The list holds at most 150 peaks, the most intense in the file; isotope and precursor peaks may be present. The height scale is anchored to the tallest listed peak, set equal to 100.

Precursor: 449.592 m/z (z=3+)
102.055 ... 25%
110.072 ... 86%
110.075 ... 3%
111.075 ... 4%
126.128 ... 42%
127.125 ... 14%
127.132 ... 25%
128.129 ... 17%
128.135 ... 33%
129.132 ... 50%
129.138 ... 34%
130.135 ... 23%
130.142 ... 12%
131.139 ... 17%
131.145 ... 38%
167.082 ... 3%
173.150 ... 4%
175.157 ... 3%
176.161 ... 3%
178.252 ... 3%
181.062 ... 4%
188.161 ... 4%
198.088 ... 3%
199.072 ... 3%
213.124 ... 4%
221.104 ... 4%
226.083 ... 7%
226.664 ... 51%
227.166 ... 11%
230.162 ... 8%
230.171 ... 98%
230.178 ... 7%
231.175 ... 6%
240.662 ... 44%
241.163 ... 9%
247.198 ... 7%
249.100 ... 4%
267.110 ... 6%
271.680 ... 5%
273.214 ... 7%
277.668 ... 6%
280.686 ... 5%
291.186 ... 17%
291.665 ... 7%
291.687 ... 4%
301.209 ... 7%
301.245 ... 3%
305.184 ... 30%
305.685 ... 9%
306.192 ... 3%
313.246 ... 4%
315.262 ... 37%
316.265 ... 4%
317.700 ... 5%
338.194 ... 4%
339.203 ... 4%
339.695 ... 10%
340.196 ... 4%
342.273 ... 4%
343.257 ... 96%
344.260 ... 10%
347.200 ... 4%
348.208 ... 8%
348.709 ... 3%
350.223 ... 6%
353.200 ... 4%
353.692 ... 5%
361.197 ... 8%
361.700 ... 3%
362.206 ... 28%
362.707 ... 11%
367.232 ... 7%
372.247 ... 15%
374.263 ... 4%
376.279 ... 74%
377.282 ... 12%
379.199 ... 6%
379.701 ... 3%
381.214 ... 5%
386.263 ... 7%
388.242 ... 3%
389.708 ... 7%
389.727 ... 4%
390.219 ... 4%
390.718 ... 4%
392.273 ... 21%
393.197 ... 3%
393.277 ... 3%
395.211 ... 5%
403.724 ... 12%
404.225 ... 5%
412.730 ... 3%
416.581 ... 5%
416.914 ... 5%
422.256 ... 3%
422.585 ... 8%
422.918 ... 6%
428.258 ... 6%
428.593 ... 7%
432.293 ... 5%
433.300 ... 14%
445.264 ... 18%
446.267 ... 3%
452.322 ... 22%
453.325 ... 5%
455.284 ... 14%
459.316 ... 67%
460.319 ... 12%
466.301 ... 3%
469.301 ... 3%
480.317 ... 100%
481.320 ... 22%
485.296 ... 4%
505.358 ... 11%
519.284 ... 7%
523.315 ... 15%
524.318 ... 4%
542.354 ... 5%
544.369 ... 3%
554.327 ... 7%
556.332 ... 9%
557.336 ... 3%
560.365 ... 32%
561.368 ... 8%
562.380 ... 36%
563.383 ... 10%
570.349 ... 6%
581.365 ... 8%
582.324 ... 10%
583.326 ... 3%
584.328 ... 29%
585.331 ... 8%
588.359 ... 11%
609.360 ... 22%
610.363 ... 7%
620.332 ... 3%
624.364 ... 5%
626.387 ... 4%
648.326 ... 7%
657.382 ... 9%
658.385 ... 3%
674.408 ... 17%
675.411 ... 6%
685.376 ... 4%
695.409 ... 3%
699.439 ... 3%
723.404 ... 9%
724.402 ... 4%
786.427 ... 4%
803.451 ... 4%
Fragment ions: 102.055 is imm E | 110.072 is imm H | 111.075 is imm H isotope | 126.128 is reporter ion | 127.125 is reporter ion | 127.132 is reporter ion | 128.129 is reporter ion | 128.135 is reporter ion | 129.132 is reporter ion | 129.138 is reporter ion | 130.135 is reporter ion | 130.142 is reporter ion | 131.139 is reporter ion | 131.145 is reporter ion | 230.171 is intact tag | 231.175 is intact tag isotope | 240.662 is b2++ | 241.163 is b2++ isotope | 249.100 is internal-HE-H2O | 267.110 is internal-HE | 305.184 is b3++ | 305.685 is b3++ isotope | 315.262 is a1 | 316.265 is a1 isotope | 343.257 is b1 | 344.260 is b1 isotope | 353.200 is b4-H2O++ | 353.692 is b4-NH3++ | 361.197 is y4-NH3++ | 361.700 is y4-NH3++ isotope | 362.206 is b4++ | 362.707 is b4++ isotope | 376.279 is y1 | 377.282 is y1 isotope | 403.724 is b5-H2O++ | 404.225 is b5-H2O++ isotope | 412.730 is b5++ | 428.258 is parent-CH4SO+++ | 428.593 is parent-CH4SO+++ isotope | 452.322 is a2 | 453.325 is a2 isotope | 459.316 is y2-CH4SO | 460.319 is y2-CH4SO isotope | 480.317 is b2 | 481.320 is b2 isotope | 523.315 is y2 | 524.318 is y2 isotope | 560.365 is y3-CH4SO | 561.368 is y3-CH4SO isotope | 581.365 is a3 | 609.360 is b3 | 610.363 is b3 isotope | 624.364 is y3 | 674.408 is y4-CH4SO | 675.411 is y4-CH4SO isotope | 695.409 is a4 | 723.404 is b4 | 724.402 is b4 isotope | 803.451 is y5-CH4SO
Best candidate: [+229.1629]-IHENTM[+15.9949]K[+229.1629]
Match confidence: near certain, 99%
PTMs: a TMT 6/10/11-plex tag on the N-terminus, oxidation on M6 and a TMT 6/10/11-plex tag on K7
Theoretical neutral mass: 1345.7430 Da
Intensity explained: 67%
Bond coverage: 6 of 6
Source protein: Glycine betaine methyltransferase (mtgB, Q24SP7)
Observed mass: 1345.754 Da
Order not fixed by the main ion series: none

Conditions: Organism of origin: Desulfitobacterium hafniense DCB-2. The sample: strain: DCB-2; material: cells; extract: OFF-Gel peptide fraction; fraction: 09. The peptides result from digestion with trypsin. Spectra from Orbitrap Fusion Lumos, fragmentation method HCD.